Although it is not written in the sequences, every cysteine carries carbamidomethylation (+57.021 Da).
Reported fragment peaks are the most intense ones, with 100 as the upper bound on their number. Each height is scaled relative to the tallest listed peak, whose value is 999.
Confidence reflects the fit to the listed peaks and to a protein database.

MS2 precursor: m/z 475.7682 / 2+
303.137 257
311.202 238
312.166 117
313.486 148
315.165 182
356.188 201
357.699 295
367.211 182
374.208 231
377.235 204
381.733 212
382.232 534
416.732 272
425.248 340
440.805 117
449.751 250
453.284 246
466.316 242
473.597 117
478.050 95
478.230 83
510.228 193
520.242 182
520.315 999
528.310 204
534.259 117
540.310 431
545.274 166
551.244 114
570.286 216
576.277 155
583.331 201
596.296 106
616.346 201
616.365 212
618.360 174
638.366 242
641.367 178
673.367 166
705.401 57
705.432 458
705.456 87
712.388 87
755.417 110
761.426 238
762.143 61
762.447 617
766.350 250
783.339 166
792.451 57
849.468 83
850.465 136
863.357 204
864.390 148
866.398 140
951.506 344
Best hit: TSGGKPLYK
Posterior probability: 99%
PTMs: none; Formula: C43H71N11O13; Matched intensity: 27%; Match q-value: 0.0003; Protein: beta-glucosidase (CCNA_03149, A0A0H3CBJ4); Neutral mass: 949.522 Da
Peak assignments: 520.315 -> y(4), 762.447 -> y(7), 705.432 -> y(6), 425.248 -> y(8)^2, 416.732 -> y(8)-NH3^2, 374.208 -> int(PLY), 381.733 -> y(7)^2, 641.367 -> b(7)

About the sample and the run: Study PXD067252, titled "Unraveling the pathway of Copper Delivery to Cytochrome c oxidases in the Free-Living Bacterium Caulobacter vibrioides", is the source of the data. Organism of origin: Caulobacter vibrioides NA1000. Experimental condition: strain: NA1000; material: whole cells. Proteolysis: trypsin. Source instrument: timsTOF Pro.